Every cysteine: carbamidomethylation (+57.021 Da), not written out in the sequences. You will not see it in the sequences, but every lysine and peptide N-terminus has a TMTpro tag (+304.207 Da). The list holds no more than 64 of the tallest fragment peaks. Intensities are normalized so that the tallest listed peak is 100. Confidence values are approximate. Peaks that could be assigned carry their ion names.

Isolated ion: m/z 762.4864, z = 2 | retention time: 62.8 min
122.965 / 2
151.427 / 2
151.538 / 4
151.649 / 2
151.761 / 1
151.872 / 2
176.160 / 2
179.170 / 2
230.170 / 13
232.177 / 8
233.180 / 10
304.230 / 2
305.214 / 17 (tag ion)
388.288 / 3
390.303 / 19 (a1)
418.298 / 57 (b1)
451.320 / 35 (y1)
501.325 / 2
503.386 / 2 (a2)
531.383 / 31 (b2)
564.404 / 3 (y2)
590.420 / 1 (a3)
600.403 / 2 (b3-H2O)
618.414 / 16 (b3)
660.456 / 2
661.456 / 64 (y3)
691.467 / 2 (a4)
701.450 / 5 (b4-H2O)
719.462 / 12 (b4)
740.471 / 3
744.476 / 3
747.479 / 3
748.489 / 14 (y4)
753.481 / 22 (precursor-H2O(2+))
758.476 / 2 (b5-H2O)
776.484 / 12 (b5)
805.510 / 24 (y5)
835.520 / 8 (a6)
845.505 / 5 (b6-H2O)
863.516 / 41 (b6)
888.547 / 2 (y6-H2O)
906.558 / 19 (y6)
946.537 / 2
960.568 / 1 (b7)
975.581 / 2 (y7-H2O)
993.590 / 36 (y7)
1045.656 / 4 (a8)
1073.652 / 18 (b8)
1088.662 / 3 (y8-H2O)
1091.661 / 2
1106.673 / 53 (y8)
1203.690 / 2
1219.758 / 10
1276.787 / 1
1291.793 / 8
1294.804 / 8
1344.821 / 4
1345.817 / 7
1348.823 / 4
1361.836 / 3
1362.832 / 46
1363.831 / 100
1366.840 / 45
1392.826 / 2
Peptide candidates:
1. ILSTGSPLK (99%)
Molecular formula: C57[13C]14H124N12[15N]4O19
Theoretical neutral mass: 1522.9580 Da
Precursor error: +0.2 ppm
Explained intensity: 63%
Bonds covered: 8 of 8
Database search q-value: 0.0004
Protein match: Acetoacetyl-CoA synthetase (Aacs, Q9D2R0)
Location: 407-415
Observed mass: 1522.958 Da
Peptide ends: one end was not made by the enzyme

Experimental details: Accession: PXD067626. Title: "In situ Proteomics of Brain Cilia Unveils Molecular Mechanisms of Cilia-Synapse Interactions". Organism of origin: Mus musculus. Experimental condition: extract: streptavidin-enriched biotinylated proteins; fraction: fraction 11. Protease: trypsin. Fragment ions were generated by HCD.